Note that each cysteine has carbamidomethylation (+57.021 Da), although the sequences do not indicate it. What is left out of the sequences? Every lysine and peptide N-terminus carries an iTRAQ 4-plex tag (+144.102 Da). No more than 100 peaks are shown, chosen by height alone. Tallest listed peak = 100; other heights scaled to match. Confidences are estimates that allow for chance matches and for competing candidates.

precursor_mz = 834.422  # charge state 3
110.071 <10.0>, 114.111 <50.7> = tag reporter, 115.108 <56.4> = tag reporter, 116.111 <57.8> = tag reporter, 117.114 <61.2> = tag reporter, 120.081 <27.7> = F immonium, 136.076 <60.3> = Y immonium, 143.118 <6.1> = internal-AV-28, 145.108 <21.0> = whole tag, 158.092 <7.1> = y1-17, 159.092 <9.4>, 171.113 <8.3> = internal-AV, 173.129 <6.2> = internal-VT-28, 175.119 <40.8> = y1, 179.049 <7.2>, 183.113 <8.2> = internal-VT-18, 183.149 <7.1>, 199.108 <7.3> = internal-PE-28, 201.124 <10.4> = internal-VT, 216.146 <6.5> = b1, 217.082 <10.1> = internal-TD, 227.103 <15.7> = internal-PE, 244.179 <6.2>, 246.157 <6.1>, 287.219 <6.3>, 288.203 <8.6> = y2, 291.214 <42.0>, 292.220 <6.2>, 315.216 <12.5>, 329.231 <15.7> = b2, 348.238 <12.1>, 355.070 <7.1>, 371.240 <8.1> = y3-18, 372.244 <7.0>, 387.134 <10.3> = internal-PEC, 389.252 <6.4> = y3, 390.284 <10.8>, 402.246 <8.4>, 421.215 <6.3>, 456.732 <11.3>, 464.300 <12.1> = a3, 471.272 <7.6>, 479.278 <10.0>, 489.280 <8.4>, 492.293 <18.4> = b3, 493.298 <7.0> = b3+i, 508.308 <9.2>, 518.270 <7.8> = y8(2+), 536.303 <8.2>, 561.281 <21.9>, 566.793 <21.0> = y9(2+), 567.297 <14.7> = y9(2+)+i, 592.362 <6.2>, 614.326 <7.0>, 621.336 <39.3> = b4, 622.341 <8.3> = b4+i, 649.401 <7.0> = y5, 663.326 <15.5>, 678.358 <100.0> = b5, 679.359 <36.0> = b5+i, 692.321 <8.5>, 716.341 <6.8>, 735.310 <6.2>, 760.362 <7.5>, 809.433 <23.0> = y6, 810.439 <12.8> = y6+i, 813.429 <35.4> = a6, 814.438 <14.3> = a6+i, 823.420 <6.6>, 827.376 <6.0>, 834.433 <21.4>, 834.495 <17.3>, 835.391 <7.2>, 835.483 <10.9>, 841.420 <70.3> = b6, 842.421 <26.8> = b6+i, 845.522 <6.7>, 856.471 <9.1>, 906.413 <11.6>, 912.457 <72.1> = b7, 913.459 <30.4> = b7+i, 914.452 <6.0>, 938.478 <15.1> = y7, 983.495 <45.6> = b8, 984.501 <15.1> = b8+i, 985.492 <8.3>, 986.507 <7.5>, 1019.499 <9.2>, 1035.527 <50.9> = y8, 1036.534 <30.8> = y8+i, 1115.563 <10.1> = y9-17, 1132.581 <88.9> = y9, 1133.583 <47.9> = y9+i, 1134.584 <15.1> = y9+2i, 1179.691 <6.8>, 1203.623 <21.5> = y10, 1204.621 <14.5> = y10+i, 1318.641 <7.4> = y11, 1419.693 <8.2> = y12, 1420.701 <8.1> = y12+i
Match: ALYEGYAAVTDAPPECFLTLR
Probability correct: 99%
Mods: only the fixed ones | Monoisotopic mass: 2500.2430 Da | Intensity explained: 77% | Cleavages seen: 19 of 20 | Protein: Dipeptidyl peptidase 3 (Dpp3, Q99KK7) | Residues: 639-659 | Species: Mus musculus

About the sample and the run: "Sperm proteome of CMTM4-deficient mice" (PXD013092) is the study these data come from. Sampled organism(s): Mus musculus. Protease: trypsin. Spectra from Q Exactive.